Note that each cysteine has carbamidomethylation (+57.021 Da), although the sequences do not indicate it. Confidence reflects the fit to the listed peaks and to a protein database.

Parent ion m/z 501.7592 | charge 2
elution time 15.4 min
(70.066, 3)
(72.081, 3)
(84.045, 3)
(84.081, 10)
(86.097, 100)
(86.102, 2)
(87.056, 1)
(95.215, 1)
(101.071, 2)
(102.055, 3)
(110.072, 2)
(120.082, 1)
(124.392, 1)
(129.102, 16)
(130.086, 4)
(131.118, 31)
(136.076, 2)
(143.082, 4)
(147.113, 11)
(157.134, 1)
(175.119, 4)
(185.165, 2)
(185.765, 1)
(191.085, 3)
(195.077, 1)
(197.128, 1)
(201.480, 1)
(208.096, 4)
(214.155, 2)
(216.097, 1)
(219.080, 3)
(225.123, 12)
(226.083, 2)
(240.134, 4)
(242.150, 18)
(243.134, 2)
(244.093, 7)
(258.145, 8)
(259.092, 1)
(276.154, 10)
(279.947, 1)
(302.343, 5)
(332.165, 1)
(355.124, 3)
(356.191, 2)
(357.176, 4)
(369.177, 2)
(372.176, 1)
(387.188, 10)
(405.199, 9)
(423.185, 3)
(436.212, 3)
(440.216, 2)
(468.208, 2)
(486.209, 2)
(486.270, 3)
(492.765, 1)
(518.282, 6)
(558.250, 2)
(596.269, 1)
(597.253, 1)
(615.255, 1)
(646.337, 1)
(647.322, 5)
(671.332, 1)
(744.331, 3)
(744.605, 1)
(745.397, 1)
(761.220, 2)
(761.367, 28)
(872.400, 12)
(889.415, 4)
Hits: {"LQNEIEEK": "very high"}
Modified residues: none
Monoisotopic mass: 1001.5029 Da
Precursor mass error: +0.9 ppm
Intensity explained: 73%
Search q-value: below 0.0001
Protein match: Chromosome segregation protein SMC (QR46_4593, A0A132NMY9)
Residues whose order the peaks leave open: none
Peak assignments: E-H2O immonium at 84.05, K-NH3 immonium at 84.08, L/I immonium at 86.10, N immonium at 87.06, Q immonium at 101.07, E immonium at 102.06, y1-H2O at 129.10, y1-NH3 at 130.09, y1 at 147.11, a2 at 214.16, int. NE-CO at 216.10, b2-NH3 at 225.12, int. NE-H2O at 226.08, b2 at 242.15, int. EI at 243.13, int. NE at 244.09, y2-H2O at 258.15, int. EE at 259.09, y2 at 276.15, b3 at 356.19, int. NEI at 357.18, y6-H2O(2+) at 372.18, y3-H2O at 387.19, y3 at 405.20, y7-H2O(2+) at 436.21, b4-NH3 at 468.21, y4 at 518.28, y5 at 647.32, y6-NH3 at 744.33, y6 at 761.37, y7-NH3 at 872.40, y7 at 889.42

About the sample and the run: Organism: Giardia duodenalis assemblage B. The study tests how stable transfection with a plasmid expressing a foreign gene (E. coli glucuronidase A, GusA, with a puromycin resistance marker) changes the whole proteome of Giardia lamblia WBC6 trophozoites. Untransfected and GusA-transfected trophozoites were compared by label-free shotgun proteomics with three biological replicates each and three repeat injections. Conditions of this sample: strain: WBC6; material: trophozoites; genotype: wild type (untransfected); medium: modified TYI-S-33. Digest: trypsin. Acquisition details: instrument Q Exactive HF, fragmentation HCD.